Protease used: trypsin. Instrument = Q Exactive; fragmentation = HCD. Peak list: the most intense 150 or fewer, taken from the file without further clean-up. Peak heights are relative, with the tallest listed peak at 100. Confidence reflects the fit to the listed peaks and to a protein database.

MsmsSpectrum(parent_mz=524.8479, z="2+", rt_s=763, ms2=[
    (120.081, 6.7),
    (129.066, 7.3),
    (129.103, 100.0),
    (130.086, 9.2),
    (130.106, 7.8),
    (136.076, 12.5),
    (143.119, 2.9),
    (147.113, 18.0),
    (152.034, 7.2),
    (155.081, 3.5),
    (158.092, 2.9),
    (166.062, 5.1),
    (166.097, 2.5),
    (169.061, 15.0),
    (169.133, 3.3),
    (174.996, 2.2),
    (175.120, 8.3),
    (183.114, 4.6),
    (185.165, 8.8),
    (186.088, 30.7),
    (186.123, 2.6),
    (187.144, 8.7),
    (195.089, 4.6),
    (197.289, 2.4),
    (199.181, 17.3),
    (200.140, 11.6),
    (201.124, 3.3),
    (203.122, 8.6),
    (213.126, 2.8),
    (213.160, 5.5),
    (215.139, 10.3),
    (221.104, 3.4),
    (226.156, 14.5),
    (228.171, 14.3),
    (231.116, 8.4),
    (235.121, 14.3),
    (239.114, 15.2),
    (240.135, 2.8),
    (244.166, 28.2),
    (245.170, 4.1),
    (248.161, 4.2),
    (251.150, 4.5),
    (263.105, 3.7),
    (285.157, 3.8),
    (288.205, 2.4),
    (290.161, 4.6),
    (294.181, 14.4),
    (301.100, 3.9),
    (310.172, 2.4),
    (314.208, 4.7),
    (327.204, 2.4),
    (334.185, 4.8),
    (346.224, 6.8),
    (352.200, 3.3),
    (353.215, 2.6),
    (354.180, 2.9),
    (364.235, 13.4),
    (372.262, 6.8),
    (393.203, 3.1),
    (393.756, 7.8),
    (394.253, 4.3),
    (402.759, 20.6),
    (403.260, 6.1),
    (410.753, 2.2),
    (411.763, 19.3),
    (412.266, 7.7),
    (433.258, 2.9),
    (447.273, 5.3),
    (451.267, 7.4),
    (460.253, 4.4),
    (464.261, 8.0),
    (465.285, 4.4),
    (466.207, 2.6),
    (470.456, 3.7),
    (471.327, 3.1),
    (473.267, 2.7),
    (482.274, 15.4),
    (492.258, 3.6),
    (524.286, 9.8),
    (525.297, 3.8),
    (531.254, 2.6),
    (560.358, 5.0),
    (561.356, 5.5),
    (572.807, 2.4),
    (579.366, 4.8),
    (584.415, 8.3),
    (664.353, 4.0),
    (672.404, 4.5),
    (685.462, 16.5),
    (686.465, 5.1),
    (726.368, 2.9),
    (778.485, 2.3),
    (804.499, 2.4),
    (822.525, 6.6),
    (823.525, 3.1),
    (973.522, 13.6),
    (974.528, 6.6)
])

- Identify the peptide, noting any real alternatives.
  #1 LIHTIVKPK, high

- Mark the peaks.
  129.103 = y1-H2O+, 244.166 = y2+, 402.759 = y7-H2O++, 411.763 = y7++, 147.113 = y1+, 199.181 = a2+, 685.462 = y6+, 226.156 = y2-H2O+, 364.235 = b3+, 130.086 = y1-NH3+, 584.415 = y5+, 130.106 = y1-H2O+ isotope, 412.266 = y7++ isotope, 451.267 = int HTIV, 346.224 = b3-H2O+, 372.262 = y3+, 822.525 = y7+, 403.260 = y7-H2O++ isotope, 447.273 = b4-H2O+, 686.465 = y6+ isotope, 560.358 = b5-H2O+, 334.185 = int IHT-H2O, 314.208 = int TIV, 465.285 = b4+, 245.170 = y2+ isotope, 352.200 = int IHT, 823.525 = y7+ isotope, 471.327 = y4+

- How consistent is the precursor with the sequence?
  Theoretical m/z = 524.8475, thus error = +0.8 ppm.